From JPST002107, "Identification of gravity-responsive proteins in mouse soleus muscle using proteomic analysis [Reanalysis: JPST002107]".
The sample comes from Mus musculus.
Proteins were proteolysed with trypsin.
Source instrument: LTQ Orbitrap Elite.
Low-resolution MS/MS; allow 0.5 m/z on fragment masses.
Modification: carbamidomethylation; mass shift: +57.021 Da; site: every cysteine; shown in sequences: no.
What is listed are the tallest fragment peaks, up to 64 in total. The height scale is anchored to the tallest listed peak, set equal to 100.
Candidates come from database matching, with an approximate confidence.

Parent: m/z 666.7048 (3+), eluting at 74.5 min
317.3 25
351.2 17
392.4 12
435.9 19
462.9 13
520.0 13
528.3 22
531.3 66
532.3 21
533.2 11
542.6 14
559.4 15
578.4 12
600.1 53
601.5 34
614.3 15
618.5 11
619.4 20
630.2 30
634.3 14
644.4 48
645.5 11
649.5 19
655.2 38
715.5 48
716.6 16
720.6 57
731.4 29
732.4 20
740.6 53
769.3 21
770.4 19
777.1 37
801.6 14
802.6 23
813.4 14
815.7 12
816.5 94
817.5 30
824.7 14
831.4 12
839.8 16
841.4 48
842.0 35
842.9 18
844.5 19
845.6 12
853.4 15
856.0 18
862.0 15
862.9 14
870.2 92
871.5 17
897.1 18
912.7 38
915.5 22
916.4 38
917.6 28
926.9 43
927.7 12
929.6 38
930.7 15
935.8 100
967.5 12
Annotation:
  317.3 y3
  435.9 b7++
  559.4 y5
  600.1 y16+++
  630.2 y6
  634.3 b11++
  720.6 b13++
  731.4 y7
  777.1 b14++
  841.4 b15++
  844.5 y8
  845.6 y8 13C
  870.2 b16++ or b7
  915.5 y9
  926.9 b17++
Sequence: AERREVENVAITALEGLK (secure, 99%)
Precursor mass error: +1.0 ppm
Intensity explained: 29%
Bond coverage: 10 of 17
Protein: Creatine kinase S-type, mitochondrial (Ckmt2, Q6P8J7)
Protein positions: 183-200
Protein's organism: Mus musculus
Precursor neutral mass: 1997.093 Da